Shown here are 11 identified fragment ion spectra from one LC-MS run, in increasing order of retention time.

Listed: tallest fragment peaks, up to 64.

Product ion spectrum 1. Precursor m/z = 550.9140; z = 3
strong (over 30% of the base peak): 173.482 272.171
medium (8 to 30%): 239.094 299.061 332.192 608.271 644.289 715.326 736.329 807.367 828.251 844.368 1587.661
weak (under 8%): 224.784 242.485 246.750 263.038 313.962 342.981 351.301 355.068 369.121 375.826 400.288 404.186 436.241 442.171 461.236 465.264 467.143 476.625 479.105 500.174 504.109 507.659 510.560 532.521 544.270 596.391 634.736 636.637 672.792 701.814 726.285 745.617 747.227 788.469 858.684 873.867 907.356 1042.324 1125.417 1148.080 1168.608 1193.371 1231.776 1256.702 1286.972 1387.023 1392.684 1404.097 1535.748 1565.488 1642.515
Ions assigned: y4 332.192; y8 2+ 404.186; y5 461.236; y6-CH4SO 544.270; y6 608.271; b6 644.289; b7 715.326; y7 736.329; y8 807.367; b8 844.368
ID: KEEEAGAEAQM[Oxidation]EGAGK [highly likely]
Explained intensity: 19%; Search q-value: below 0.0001; Protein: Uncharacterized protein (CHLRE_09g414200v5, A8J4X1); Organism: Chlamydomonas reinhardtii; Order taken from the database: K1-G6, G13-K16

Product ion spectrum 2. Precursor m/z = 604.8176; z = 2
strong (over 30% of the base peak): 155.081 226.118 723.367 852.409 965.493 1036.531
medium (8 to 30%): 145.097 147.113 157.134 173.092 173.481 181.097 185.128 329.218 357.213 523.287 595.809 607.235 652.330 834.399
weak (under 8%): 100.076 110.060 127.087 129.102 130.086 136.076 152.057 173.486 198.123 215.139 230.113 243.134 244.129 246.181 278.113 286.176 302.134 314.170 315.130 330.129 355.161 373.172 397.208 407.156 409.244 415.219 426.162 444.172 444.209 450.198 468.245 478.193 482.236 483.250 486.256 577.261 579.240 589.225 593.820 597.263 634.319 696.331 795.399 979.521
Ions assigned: y1-H2O 129.102; y1-NH3 130.086; immonium Y 136.076; a2 145.097; y1 147.113; b2-H2O 155.081; internal-AI-CO 157.134; b2 173.092; internal-AI 185.128; internal-IE-CO 215.139; b3-H2O 226.118; internal-IE 243.134; b3 244.129; y2 246.181; internal-NY 278.113; internal-TAI 286.176; internal-AIE 314.170; internal-AEN 315.130; a4 329.218; internal-EAE 330.129; b4 357.213; internal-ENY 407.156; y3 409.244; internal-TAIE 415.219; internal-EAEN 444.172; b5-H2O 468.245; internal-AENY 478.193; y8 2+ 483.250; b5 486.256; y4 523.287; precursor-H2O 2+ 595.809; y5-H2O 634.319; y5 652.330; y6 723.367; y7-H2O 834.399; y7 852.409; y8 965.493; y9 1036.531
ID: ATAIEAENYVK [highly likely]
Explained intensity: 82%; Order taken from the database: A1-T2

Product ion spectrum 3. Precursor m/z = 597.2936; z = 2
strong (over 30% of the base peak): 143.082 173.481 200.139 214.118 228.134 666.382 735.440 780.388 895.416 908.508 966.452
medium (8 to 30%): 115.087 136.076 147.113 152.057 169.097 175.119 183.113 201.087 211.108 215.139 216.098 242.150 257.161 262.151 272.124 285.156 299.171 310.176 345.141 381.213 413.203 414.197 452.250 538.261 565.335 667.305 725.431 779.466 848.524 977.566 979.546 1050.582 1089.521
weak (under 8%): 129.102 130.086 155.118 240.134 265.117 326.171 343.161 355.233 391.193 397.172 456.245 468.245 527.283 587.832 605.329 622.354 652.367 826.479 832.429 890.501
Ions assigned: y1 175.119; a2 200.139; b2-NH3 211.108; b2 228.134; y2 262.151; b3 299.171; y3 391.193; b4-NH3 397.172; b4 414.197; b5 527.283; y4 538.261; y5 667.305; y6 780.388; y7 895.416; y8 966.452
ID: NLADLEFESR [almost certain]
Explained intensity: 37%; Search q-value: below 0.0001; Protein: Uncharacterized protein (CHLRE_17g709950v5, A0A2K3CPK4); Organism: Chlamydomonas reinhardtii; Order taken from the database: N1-L2

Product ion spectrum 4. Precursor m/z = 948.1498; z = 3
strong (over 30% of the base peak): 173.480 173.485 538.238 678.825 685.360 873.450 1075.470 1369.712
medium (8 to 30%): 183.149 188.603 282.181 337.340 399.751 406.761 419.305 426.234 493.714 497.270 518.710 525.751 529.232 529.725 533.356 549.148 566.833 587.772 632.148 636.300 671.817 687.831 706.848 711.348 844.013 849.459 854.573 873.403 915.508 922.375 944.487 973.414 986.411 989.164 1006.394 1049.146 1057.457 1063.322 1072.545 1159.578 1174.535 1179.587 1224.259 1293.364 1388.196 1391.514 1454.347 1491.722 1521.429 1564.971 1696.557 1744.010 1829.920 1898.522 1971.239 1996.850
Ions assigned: internal-PISQ 426.234; b9-H2O 2+ 493.714; internal-PISQA 497.270; b10-H2O 2+ 529.232; b10-NH3 2+ 529.725; b10 2+ 538.238; b11 2+ 587.772; b13-H2O 2+ 678.825; y14 2+ 685.360; b13 2+ 687.831; y9 873.450; y10 944.487; b10-H2O 1057.457; y11 1072.545; b10 1075.470; y12 1159.578; b11 1174.535; y14 1369.712
ID: EAYGEKDPNAVISVPISQAPAGLEAGMK [highly likely]
Explained intensity: 48%; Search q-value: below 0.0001; Protein: peptidylprolyl isomerase (CHLRE_01g012150v5, A0A2K3E5I4); Organism: Chlamydomonas reinhardtii; Order taken from the database: E1-A10, I12-S13, P15-I16, P20-K28

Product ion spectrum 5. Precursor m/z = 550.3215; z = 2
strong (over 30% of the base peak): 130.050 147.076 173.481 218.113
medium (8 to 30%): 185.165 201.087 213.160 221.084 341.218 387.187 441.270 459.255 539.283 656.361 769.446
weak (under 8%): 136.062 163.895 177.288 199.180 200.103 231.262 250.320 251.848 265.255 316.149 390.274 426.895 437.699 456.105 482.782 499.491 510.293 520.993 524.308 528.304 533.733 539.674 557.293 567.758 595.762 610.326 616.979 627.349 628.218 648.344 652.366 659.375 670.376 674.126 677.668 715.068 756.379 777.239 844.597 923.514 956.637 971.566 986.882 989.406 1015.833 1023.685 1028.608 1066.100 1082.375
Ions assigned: y1-NH3 130.050; y1 147.076; a2 185.165; y2-H2O 200.103; y2-NH3 201.087; b2 213.160; y2 218.113; internal-IDS 316.149; internal-DSIA 387.187; b4 441.270; y5 459.255; b5-H2O 510.293; b5 528.304; y7 659.375; b8 769.446
ID: VIIDSIAGIAQ [almost certain]
Explained intensity: 42%; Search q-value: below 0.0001; Protein: Ammonium transporter (CHLRE_06g293051v5, A0A2K3DQF8); Organism: Chlamydomonas reinhardtii; Order taken from the database: V1-I2, I3-D4, A7-G8

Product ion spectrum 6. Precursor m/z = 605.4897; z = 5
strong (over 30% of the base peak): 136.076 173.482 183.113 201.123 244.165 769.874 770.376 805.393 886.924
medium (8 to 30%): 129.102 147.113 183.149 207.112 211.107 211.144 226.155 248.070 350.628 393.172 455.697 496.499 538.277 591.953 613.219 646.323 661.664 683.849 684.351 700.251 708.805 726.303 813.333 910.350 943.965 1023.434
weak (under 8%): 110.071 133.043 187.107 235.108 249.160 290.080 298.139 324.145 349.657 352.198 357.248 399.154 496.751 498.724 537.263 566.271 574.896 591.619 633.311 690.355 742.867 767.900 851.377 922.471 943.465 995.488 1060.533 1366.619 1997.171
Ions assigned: immonium H 110.071; y1-H2O 129.102; immonium C(cam) 133.043; immonium Y 136.076; y1 147.113; internal-IP-CO 183.149; internal-VS 187.107; a2 201.123; internal-YA-CO 207.112; b2-H2O 211.107; internal-IP 211.144; y2-H2O 226.155; internal-YA 235.108; y2 244.165; internal-SC[Carbamidomethyl] 248.070; internal-C[Carbamidomethyl]E 290.080; b3-H2O 298.139; internal-WH 324.145; y3 357.248; y14 3+ 537.263; internal-WHEI 566.271; y15 3+ 591.619; y15 3+ iso1 591.953; internal-C[Carbamidomethyl]WHE 613.219; y5 646.323; y17 3+ 661.664; y11 2+ 683.849; y11 2+ iso1 684.351; y13 2+ 769.874; y13 2+ iso1 770.376; y14 2+ 805.393; y15 2+ 886.924; b7-H2O 910.350; y7 922.471; y16 2+ 943.465; y16 2+ iso1 943.965; b8-H2O 1023.434
ID: EVSC[Carbamidomethyl]WHEIPLYAGDGHLHYIC[Carbamidomethyl]EIPK [highly likely]
Explained intensity: 64%; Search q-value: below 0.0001; Protein: Soluble inorganic pyrophosphatase 1, chloroplastic (ppa1, Q93Y52); Organism: Chlamydomonas reinhardtii; Order taken from the database: E1-I8, G13-D14, G15-H18, Y19-I20, C21-E22

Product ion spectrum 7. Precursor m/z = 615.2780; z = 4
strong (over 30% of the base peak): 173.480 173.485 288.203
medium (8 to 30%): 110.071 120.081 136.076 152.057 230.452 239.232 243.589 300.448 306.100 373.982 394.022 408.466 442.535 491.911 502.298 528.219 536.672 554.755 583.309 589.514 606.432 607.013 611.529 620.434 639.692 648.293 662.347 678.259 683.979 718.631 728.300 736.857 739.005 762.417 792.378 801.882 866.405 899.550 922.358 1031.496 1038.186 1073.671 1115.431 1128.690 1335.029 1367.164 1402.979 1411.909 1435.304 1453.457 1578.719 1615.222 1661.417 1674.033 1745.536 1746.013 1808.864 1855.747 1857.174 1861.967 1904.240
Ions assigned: immonium H 110.071; immonium F 120.081; y2 288.203; y4 502.298; b4 528.219; y9 2+ 583.309; b6 728.300; y11 2+ 736.857; y17 3+ 739.005; y12-H2O 2+ 792.378; b14 2+ 922.358
ID: NEHFAEEEFC[Carbamidomethyl]HEFHLVDLR [highly likely]
Explained intensity: 24%; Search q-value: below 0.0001; Protein: NAD-dependent epimerase/dehydratase domain-containing protein (CHLRE_01g019250v5, A8HPS2); Organism: Chlamydomonas reinhardtii; Order taken from the database: N1-E2, H3-F4, A5-E6, F9-C10, H11-H14, V16-D17, L18-R19

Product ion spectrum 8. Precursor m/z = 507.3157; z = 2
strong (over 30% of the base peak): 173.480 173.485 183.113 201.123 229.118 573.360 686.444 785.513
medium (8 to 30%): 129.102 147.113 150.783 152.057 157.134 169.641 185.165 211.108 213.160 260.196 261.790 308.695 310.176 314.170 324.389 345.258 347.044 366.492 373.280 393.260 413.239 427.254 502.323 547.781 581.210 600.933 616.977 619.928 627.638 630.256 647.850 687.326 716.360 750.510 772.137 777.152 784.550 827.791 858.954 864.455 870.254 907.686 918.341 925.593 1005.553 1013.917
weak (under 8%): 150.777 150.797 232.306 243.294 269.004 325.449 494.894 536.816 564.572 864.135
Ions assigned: y1-H2O 129.102; y1 147.113; internal-VL-CO 185.165; a2 201.123; b2-H2O 211.108; internal-VL 213.160; b2 229.118; y2 260.196; b3-H2O 310.176; internal-LAE 314.170; y3 373.280; y7 2+ 393.260; internal-VLAE 413.239; internal-LAEI 427.254; y4 502.323; y5 573.360; y6 686.444; y7 785.513
ID: EVVLAEILK [almost certain]
Explained intensity: 54%; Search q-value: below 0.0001; Protein: BPL/LPL catalytic domain-containing protein (CHLRE_09g406000v5, A0A2K3DFA3); Organism: Chlamydomonas reinhardtii; Order taken from the database: E1-V2

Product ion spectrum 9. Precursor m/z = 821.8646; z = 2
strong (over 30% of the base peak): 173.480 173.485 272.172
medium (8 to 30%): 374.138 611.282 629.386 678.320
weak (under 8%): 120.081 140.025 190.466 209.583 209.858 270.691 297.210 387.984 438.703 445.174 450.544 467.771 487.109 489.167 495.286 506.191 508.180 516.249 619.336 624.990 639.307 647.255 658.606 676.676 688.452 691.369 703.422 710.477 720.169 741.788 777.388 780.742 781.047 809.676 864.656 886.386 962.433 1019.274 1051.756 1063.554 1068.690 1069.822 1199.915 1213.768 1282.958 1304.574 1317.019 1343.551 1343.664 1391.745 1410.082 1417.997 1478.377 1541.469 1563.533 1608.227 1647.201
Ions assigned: immonium F 120.081; y2 272.172; y11 2+ 611.282; y6 678.320; y7 777.388
ID: [Gln->pyro-Glu]-QYFPEM[Oxidation]AVGFSDPR [highly likely]
Explained intensity: 18%; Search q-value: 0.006; Protein: spermidine synthase (CHLRE_12g558450v5, A8JGX0); Organism: Chlamydomonas reinhardtii; Order taken from the database: Q1-F3, P4-A7, G9-D12, P13-R14

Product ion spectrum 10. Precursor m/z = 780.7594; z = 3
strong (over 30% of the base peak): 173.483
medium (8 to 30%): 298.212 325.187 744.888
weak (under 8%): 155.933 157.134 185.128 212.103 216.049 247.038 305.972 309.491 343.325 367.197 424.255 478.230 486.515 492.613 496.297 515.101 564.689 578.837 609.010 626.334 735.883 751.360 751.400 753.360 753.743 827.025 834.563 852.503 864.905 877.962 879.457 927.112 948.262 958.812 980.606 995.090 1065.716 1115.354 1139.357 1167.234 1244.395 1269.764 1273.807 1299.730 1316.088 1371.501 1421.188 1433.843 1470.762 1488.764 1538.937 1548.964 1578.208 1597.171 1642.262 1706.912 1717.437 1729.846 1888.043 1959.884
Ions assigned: a2 157.134; b2 185.128; b3 298.212; internal-PNL 325.187; y3 367.197; internal-PNLV 424.255; y4-H2O 478.230; y14-H2O 2+ 735.883; y14 2+ 744.888; y7 751.400; b8 852.503; y8 879.457; y14-H2O 1470.762; y14 1488.764
ID: AIIMPNLVPPVNTTQAAIEYGK [highly likely]
Explained intensity: 27%; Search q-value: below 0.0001; Protein: Dihydroorotase, mitochondrial (CHLRE_11g467550v5, A0A2K3D822); Organism: Chlamydomonas reinhardtii; Order taken from the database: A1-I2, M4-V8, P9-T14, A16-E19, Y20-K22

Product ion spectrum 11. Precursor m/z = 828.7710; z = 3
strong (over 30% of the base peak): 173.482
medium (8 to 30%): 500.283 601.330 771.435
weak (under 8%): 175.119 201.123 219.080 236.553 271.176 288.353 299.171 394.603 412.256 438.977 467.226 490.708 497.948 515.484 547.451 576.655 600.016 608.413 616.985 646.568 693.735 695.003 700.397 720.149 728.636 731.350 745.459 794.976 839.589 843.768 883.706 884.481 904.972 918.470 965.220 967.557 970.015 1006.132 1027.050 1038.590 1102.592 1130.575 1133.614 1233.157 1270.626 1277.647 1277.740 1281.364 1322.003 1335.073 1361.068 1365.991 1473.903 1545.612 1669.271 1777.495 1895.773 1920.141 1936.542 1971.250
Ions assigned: y1 175.119; a4 271.176; b4 299.171; b5 412.256; y4 500.283; y5 601.330; y6 700.397; y7 771.435; y8 918.470; y9-CH4SO 967.557; y10-CH4SO 1038.590; y10 1102.592
ID: GGAIIANPNC[Carbamidomethyl]STIIALM[Oxidation]AVTPLDR [highly likely]
Explained intensity: 24%; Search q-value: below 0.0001; Protein: aspartate-semialdehyde dehydrogenase (CHLRE_09g389689v5, A8J173); Organism: Chlamydomonas reinhardtii; Order taken from the database: G1-I4, A6-I14, A15-L16, P21-D23

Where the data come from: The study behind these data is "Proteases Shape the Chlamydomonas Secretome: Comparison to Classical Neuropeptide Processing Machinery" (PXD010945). Organism(s): Chlamydomonas reinhardtii. Soluble secretome of mating Chlamydomonas reinhardtii gametes (plus and minus mixed) was analysed to find proteases and cleaved extracellular matrix proteins such as pherophorins. Proteins were fractionated by SDS-PAGE gel slices and identified by LC-MS/MS. Runs are replicate secretome preparations without a comparison between conditions. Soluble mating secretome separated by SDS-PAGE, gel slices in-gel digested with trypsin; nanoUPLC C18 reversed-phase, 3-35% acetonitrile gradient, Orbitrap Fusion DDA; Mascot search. Experimental condition: material: soluble secretome of mating gametes; extract: SDS-PAGE gel slice, tryptic digest. The proteins were cleaved with trypsin. The instrument in this experiment was Orbitrap Fusion; ions were fragmented by HCD.